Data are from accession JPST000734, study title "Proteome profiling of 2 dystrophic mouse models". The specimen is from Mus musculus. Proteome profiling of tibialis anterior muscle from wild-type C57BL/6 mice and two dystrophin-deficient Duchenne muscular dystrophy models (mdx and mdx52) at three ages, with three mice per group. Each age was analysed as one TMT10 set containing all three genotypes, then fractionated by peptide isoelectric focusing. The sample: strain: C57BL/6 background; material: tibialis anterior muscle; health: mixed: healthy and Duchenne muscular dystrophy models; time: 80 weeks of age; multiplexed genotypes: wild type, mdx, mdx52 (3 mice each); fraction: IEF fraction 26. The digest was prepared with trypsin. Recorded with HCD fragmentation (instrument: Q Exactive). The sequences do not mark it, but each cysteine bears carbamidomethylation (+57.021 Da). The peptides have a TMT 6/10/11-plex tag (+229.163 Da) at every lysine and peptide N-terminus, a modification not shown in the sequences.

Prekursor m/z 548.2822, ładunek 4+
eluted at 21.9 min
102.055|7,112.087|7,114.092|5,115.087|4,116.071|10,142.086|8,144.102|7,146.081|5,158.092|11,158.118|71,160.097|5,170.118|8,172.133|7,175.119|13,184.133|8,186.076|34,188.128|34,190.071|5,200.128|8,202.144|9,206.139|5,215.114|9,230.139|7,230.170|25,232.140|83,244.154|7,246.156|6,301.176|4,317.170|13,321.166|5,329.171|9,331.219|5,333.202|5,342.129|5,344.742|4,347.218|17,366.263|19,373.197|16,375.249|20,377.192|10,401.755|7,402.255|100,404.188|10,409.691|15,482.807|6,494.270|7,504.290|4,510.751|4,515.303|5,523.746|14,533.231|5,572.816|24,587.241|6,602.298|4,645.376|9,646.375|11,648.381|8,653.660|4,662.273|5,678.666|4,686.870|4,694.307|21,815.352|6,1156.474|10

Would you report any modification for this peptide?
Yes, this peptide carries deamidation on N3 and deamidation on N13.

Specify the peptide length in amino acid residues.
Length: 15 residues.

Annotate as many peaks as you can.
402.26 b3++ | 232.14 y2 | 230.17 intact tag | 572.82 b6++ | 694.31 y12++ | 409.69 y7++ | 523.75 y9++ | 175.12 y1 | 158.09 y1-NH3 | 404.19 y4 | 215.11 y2-NH3 | 112.09 imm R-NH3 | 102.06 imm E | 662.27 y6 | 533.23 y5 | 331.22 b1 | 342.13 N[Deamidated]PE internal | 515.30 b5++ | 686.87 b8++ | 344.74 b2++ | 653.66 b13+++

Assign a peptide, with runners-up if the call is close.
TKN[Deamidated]PEDLDREEGN[Deamidated]GR 99%

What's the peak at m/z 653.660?
m/z 653.660 is labelled b13+++, which refers to the first 13 residues (TKNPEDLDREEGN), charge 3+.

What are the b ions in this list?
b1, b2, b3, b5, b6, b8 and b13.

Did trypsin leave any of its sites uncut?
2 in total, after K2 and R9.